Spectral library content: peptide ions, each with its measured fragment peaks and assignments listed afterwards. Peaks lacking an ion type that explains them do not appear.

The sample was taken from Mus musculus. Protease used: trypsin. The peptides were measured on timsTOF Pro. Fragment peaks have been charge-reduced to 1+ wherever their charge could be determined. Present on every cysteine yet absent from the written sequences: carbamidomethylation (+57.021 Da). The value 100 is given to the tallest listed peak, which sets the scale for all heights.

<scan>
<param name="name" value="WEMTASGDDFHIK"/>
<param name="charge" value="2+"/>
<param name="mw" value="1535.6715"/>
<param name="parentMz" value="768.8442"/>
<peakList>
  <peak mz="288.132" intensity="15" annotation="a2"/>
  <peak mz="316.124" intensity="13" annotation="b2"/>
  <peak mz="397.253" intensity="34" annotation="y3"/>
  <peak mz="536.758" intensity="26" annotation="y10-H2O^2"/>
  <peak mz="544.323" intensity="30" annotation="y4"/>
  <peak mz="611.275" intensity="45" annotation="y11^2"/>
  <peak mz="659.354" intensity="21" annotation="y5"/>
  <peak mz="831.403" intensity="29" annotation="y7"/>
  <peak mz="918.430" intensity="56" annotation="y8"/>
  <peak mz="989.463" intensity="52" annotation="y9"/>
  <peak mz="1090.519" intensity="100" annotation="y10"/>
</peakList>
</scan>
Confidence: firm

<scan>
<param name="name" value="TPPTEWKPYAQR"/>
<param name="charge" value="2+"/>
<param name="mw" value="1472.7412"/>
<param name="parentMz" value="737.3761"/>
<peakList>
  <peak mz="526.249" intensity="4" annotation="b5"/>
  <peak mz="617.301" intensity="3" annotation="y5-NH3"/>
  <peak mz="634.327" intensity="48" annotation="y5"/>
  <peak mz="712.326" intensity="8" annotation="b6"/>
  <peak mz="762.424" intensity="16" annotation="y6"/>
  <peak mz="840.427" intensity="4" annotation="b7"/>
  <peak mz="948.504" intensity="17" annotation="y7"/>
  <peak mz="1077.545" intensity="3" annotation="y8"/>
  <peak mz="1178.601" intensity="4" annotation="y9"/>
  <peak mz="1257.644" intensity="3" annotation="y10-H2O"/>
  <peak mz="1275.648" intensity="61" annotation="y10"/>
  <peak mz="1354.676" intensity="8" annotation="y11-H2O"/>
  <peak mz="1372.699" intensity="85" annotation="y11"/>
  <peak mz="1473.745" intensity="100" annotation="p"/>
</peakList>
</scan>
Confidence: firm